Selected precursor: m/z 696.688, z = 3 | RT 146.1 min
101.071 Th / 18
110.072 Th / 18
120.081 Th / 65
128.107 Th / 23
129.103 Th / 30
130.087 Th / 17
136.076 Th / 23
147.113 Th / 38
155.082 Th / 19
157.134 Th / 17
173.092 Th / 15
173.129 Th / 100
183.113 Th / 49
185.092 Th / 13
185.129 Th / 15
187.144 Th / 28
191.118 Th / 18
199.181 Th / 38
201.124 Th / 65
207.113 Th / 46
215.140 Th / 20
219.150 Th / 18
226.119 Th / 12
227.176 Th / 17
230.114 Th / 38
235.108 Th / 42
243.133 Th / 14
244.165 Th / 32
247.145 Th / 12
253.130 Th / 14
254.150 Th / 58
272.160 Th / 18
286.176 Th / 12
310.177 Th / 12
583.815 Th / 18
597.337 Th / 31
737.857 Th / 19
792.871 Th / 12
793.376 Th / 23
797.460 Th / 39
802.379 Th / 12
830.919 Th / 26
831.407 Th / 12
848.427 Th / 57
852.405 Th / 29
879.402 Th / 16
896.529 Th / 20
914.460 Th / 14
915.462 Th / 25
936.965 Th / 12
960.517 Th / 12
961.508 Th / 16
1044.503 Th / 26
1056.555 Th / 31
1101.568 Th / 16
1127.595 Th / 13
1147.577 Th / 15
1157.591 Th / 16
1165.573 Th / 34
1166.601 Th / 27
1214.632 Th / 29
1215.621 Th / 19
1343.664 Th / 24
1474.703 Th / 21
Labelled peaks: 147.11 -> y1 +K, 597.34 -> y5, 797.46 -> y7 +SI, 896.53 -> y8 +V, 1056.56 -> y9 +C(+57.02), 1127.60 -> y10 +A, 1214.63 -> y11 +S, 1343.66 -> y12 +E, 1474.70 -> y13 +M, 737.86 -> y13²⁺, 852.41 -> y15²⁺ +TQ, 201.12 -> b2 +VT, 272.16 -> b3 +A, 879.40 -> b16²⁺, 129.10 -> y1-H2O, 130.09 -> y1-NH3, 792.87 -> y14-H2O²⁺, 793.38 -> y14-NH3²⁺, 183.11 -> b2-H2O, 254.15 -> b3-H2O, 173.13 -> a2, 244.17 -> a3, 155.08 -> internal TA-H2O, 157.13 -> internal AL-CO, 173.09 -> internal TA, 185.13 -> internal AL, 187.14 -> internal LT-CO, 215.14 -> internal LT, 230.11 -> internal TQ, 286.18 -> internal TAL, 101.07 -> imm. Q, 110.07 -> imm. H
Sequence: VTALTQMESAC(+57.02)VSIHEALK [0.99]
Modified residues: carbamidomethylation on C11; Theoretical neutral mass: 2087.0391 Da; Intensity explained: 56%; Bond coverage: 13 of 18; Observed mass: 2087.042 Da; Order taken from the database: V1-T2, T5-Q6, S13-I14, H15-E16, A17-L18

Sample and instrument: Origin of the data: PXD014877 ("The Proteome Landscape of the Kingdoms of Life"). enzyme=trypsin. Peptides were fragmented with HCD and the spectra were recorded on Q Exactive.